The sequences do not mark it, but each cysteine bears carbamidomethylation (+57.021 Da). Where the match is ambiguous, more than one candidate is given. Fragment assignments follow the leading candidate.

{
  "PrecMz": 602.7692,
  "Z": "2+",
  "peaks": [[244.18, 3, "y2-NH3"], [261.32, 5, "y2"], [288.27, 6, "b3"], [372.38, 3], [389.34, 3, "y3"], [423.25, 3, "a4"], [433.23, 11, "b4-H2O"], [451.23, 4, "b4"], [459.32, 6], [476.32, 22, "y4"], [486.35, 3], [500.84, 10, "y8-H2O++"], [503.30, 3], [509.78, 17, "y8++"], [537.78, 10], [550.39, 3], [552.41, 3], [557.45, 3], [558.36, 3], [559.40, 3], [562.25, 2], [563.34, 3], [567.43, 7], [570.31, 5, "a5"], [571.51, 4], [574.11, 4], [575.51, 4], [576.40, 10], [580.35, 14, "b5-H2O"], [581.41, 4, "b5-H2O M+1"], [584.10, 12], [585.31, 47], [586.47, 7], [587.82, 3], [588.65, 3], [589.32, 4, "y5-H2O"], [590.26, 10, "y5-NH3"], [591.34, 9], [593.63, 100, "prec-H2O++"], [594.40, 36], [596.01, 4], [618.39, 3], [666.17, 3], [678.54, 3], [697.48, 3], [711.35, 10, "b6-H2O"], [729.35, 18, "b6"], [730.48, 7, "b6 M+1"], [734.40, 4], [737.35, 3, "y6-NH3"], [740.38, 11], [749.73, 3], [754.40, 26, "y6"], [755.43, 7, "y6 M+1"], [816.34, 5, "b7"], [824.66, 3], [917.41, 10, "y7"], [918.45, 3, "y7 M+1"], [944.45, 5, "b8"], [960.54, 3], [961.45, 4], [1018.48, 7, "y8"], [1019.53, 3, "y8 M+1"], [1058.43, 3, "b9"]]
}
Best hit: GETYFMSQNK (near certain, 99%)
Elemental formula: C52H77N13O18S
Calculated mass: 1203.5230 Da
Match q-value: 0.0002

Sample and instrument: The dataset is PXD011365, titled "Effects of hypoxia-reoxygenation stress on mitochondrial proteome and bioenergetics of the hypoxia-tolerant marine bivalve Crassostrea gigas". The sample material stems from Magallana gigas. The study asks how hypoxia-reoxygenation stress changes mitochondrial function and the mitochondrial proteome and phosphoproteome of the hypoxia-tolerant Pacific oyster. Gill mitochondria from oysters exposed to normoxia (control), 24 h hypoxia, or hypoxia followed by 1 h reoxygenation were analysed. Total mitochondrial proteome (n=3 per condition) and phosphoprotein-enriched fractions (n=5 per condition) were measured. Sample conditions: material: gill mitochondria; extract: phosphoprotein-enriched mitochondrial proteins. Proteins were digested with trypsin. Fragment masses are of low resolution, good to about 0.5 m/z.